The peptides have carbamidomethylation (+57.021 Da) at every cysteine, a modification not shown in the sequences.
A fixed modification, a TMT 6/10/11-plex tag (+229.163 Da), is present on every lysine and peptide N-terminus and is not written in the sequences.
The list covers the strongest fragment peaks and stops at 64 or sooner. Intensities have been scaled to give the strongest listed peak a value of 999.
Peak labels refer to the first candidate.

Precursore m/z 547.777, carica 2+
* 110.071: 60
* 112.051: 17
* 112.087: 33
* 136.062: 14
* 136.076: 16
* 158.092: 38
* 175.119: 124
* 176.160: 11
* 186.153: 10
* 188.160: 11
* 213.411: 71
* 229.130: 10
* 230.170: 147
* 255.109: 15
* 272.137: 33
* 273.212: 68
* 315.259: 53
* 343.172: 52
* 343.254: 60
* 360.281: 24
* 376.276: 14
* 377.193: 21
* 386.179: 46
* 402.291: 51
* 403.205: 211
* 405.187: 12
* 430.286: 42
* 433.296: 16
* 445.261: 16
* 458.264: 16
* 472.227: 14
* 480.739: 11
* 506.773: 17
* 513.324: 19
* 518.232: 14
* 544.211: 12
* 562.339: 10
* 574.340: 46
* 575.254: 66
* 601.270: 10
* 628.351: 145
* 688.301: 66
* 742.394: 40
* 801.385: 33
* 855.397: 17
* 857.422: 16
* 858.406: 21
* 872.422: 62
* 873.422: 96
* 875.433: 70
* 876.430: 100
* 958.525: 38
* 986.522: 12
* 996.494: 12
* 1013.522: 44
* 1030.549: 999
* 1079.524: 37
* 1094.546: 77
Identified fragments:
175.119 y1 +R
403.205 y3 +NN
518.232 y4 +D
343.254 b1 +L
430.286 b2 +S
158.092 y1-NH3
272.137 y2-NH3
386.179 y3-NH3
601.270 y5-CH4SO
688.301 y6-CH4SO
513.324 b3-CH4SO
628.351 b4-CH4SO
742.394 b5-CH4SO
315.259 a1
402.291 a2
1094.546 precursor
112.087 immonium R-NH3
230.170 cleaved tag
Best candidate: LSM(ox)DNNR
Match confidence: almost certain
Molecular formula: C40[13C]4H76N13[15N]O16S | Cleavages seen: 5 of 6 | Termini: one end was not made by the enzyme | Residues the ladder does not order: none

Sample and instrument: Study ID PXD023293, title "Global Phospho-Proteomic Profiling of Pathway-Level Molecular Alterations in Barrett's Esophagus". The sample was taken from Homo sapiens. Sample conditions: material: esophageal biopsy; multiplexed: Barrett's esophagus, paired adjacent normal and non-Barrett's control biopsies. Digestion protease: trypsin. Run on Q Exactive HF-X. Where isotope peaks gave a fragment's charge, it was converted to its singly charged m/z.